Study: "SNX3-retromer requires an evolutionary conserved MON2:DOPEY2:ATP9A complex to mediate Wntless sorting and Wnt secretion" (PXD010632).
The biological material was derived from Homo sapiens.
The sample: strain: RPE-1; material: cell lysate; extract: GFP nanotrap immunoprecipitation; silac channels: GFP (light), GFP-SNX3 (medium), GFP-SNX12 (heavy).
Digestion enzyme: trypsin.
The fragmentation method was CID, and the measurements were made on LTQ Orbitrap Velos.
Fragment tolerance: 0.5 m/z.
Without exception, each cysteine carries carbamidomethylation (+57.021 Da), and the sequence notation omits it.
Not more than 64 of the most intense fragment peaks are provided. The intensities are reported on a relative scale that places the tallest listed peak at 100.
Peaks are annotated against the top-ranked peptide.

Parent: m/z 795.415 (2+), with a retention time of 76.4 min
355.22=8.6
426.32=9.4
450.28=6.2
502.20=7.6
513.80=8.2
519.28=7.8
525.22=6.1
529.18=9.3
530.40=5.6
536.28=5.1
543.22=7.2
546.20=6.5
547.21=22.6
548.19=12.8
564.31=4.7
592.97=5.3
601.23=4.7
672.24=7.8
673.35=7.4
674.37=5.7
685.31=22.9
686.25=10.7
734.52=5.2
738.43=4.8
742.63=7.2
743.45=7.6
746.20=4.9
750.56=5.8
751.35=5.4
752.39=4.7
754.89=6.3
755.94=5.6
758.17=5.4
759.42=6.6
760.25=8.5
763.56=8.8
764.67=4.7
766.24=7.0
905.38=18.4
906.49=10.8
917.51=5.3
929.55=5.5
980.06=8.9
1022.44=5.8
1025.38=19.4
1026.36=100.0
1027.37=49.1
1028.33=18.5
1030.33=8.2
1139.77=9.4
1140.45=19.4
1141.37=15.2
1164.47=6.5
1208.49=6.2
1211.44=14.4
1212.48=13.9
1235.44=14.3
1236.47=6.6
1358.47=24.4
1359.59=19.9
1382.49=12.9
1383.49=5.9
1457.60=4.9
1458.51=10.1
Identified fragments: 355.22 = y3 +FGK(+4.03), 426.32 = y4 +A, 525.22 = y5 +V, 685.31 = y6 +C, 1026.36 = y9 +PED, 513.80 = y9^2, 1140.45 = y10 +N, 1211.44 = y11 +A, 1358.47 = y12 +F, 1457.60 = y13 +V, 450.28 = b4, 564.31 = b5 +N, 905.38 = b8 +PED, 1164.47 = b10 +CV, 1235.44 = b11 +A, 1382.49 = b12 +F, 546.20 = b5-H2O, 547.21 = b5-NH3, 536.28 = a5, 686.25 = y6 13C, 906.49 = b8 13C, 1027.37 = y9 13C, 1141.37 = y10 13C, 1212.48 = y11 13C, 1236.47 = b11 13C, 1359.59 = y12 13C, 1383.49 = b12 13C
Match: K(+4.03)VFANPEDCVAFGK(+4.03) [99%]
Chemical formula: C71H100[2H]8N18O21S; Calculated monoisotopic mass: 1588.8159 Da; Explained intensity: 62%; Bond coverage: 10 of 13; Neutral mass: 1588.815 Da; Residues whose order the peaks leave open: P6-D8, G13-K14